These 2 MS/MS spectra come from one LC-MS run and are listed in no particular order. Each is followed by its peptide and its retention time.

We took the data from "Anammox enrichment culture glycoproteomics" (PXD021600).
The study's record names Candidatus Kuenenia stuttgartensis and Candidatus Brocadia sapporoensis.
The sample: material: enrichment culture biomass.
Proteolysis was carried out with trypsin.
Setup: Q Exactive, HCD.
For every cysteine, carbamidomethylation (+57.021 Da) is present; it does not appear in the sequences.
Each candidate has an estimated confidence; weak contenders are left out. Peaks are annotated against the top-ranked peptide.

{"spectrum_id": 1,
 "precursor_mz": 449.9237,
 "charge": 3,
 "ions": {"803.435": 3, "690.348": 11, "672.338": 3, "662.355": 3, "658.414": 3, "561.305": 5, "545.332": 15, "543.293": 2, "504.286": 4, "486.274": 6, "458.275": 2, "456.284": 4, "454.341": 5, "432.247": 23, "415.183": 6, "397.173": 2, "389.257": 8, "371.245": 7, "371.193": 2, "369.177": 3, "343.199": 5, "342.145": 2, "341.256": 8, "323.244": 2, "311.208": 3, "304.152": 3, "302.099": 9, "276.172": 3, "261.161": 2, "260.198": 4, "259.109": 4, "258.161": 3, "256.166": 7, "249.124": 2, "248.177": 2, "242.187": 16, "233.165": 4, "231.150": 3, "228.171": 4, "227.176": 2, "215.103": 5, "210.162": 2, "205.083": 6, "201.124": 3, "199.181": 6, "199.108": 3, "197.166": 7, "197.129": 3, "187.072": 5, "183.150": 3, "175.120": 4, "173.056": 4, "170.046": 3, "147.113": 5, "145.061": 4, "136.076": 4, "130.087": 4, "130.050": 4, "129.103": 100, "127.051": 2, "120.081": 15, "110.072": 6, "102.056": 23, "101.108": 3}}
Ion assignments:
205.083	y2
304.152	y3
432.247	y4
545.332	y5
658.414	y6
276.172	b2
389.257	b3
504.286	b4
561.305	b5
690.348	b6
803.435	b7
187.072	y2-H2O
258.161	b2-H2O
371.245	b3-H2O
486.274	b4-H2O
543.293	b5-H2O
672.338	b6-H2O
101.108	a1
248.177	a2
662.355	a6
302.099	int N(+0.98)GE
341.256	int IKV
343.199	int KVD
415.183	int LN(+0.98)GE
454.341	int LIKV
456.284	int IKVD
102.056	immonium E
120.081	immonium F
Assignment: KFLN(+0.98)GELIKVDA
How sure: almost certain, 99%
tR = 67.1 min

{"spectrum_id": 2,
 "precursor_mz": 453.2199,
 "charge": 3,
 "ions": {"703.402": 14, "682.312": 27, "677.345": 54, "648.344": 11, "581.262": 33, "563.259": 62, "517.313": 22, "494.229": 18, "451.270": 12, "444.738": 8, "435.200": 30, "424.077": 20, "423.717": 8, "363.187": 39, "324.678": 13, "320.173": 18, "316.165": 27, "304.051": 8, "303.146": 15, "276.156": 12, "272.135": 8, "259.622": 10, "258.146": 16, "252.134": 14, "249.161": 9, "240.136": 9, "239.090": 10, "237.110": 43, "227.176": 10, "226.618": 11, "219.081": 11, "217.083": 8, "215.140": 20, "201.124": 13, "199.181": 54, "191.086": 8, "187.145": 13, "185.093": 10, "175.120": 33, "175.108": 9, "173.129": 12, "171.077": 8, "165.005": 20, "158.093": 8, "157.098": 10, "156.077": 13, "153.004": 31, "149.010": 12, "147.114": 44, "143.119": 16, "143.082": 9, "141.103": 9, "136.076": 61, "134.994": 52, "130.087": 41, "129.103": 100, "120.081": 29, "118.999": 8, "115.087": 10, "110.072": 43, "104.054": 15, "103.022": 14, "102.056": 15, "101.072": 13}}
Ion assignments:
147.114	y1
276.156	y2
363.187	y3
494.229	y4
581.262	y5
682.312	y6
320.173	b2
435.200	b3
563.259	b4
129.103	y1-H2O
130.087	y1-NH3
258.146	y2-H2O
303.146	b2-NH3
101.072	immonium Q
102.056	immonium E
104.054	immonium M
136.076	immonium Y
Assignment: YRN(+0.98)QLTSMSEK
How sure: almost certain, 98%
tR = 26.4 min